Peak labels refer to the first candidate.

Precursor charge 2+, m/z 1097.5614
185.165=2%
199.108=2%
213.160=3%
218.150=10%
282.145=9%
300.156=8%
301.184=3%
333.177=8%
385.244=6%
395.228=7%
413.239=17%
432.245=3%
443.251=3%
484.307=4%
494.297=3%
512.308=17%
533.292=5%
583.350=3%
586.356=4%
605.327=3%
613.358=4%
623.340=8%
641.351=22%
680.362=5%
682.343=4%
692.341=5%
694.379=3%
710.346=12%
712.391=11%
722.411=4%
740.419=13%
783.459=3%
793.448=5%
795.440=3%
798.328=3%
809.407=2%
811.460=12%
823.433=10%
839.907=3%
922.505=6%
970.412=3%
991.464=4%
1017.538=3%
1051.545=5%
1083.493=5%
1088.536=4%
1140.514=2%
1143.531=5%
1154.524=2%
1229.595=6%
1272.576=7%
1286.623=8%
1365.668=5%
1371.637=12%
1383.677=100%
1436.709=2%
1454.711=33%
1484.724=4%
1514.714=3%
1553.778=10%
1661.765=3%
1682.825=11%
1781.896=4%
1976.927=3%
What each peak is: y3 +GPK (301.18) | y6 +TAL (586.36) | y12 (1229.60) | y13 +G (1286.62) | y14 +P (1383.68) | y14 2+ (692.34) | y15 +A (1454.71) | y16 +V (1553.78) | y17 +E (1682.83) | y18 +V (1781.90) | b2 +PT (199.11) | b3 +T (300.16) | b4 +L (413.24) | b5 +V (512.31) | b6 +E (641.35) | b7 +V (740.42) | b8 +A (811.46) | y15-H2O (1436.71) | b3-H2O (282.15) | b4-H2O (395.23) | b5-H2O (494.30) | b6-H2O (623.34) | b7-H2O (722.41) | b8-H2O (793.45) | a4 (385.24) | a6 (613.36) | a8 (783.46) | internal LV-CO (185.17) | internal LV (213.16) | internal TLVE (443.25)
Rank 1: PTTLVEVAPGPSSEQDTALGPK, confident, 99%
Calculated monoisotopic mass: 2193.1165 Da; Precursor error: -3.8 ppm; Explained intensity: 67%; Cleavages seen: 11 of 21; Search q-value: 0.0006; Protein: TonB-dependent receptor (EHO51_18565, A0A3G8MAD8); Protein positions: 58-79; Stretches of unproven order: P1-T2, P11-D16, T17-L19, G20-K22

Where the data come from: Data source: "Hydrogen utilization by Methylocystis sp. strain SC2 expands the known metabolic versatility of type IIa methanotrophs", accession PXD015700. Sample organism: Methylocystis hydrogenophila. Proteolytic enzyme: trypsin. Which instrument? Q Exactive.